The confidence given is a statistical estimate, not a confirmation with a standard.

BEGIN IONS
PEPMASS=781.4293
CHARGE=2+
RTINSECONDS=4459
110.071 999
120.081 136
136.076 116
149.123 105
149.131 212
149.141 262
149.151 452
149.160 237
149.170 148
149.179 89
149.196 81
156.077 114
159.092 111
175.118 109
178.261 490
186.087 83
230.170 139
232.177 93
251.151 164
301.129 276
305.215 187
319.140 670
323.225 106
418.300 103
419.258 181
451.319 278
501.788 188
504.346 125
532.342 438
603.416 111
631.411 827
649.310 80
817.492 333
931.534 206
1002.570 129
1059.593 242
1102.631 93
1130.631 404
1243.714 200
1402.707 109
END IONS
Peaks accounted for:
ion	m/z
imm(H)	110.071
imm(Y)	136.076
imm(W)	159.092
int. NA	186.087
int. LH	251.151
y2-H2O+	301.129
tag ion	305.215
y2+	319.140
b1+	419.258
a2+	504.346
b2+	532.342
a3+	603.416
b3+	631.411
b4+	817.492
b5+	931.534
b6+	1002.570
b7+	1059.593
a8+	1102.631
b8+	1130.631
b9+	1243.714
Likeliest peptide: (+304.21)-NLVWNAGALHY
Conf.: secure, 99%
Modified residues: a TMTpro tag on the N-terminus
Molecular formula: C67[13C]7H109N17[15N]2O18
Calculated monoisotopic mass: 1560.8374 Da
Precursor error: +4.3 ppm
Cleavages seen: 9 of 10
From protein: Collagen alpha-1(VI) chain (Col6a1, Q04857)
Protein positions: 82-92
Measured neutral mass: 1560.844 Da
Termini: one end was not made by the enzyme

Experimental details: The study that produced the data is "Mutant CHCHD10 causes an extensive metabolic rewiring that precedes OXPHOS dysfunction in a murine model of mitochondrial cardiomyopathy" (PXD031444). Sample: Mus musculus. Sample conditions: material: heart. Enzyme: trypsin. Mass spectrometer Orbitrap Fusion Lumos, fragmentation HCD.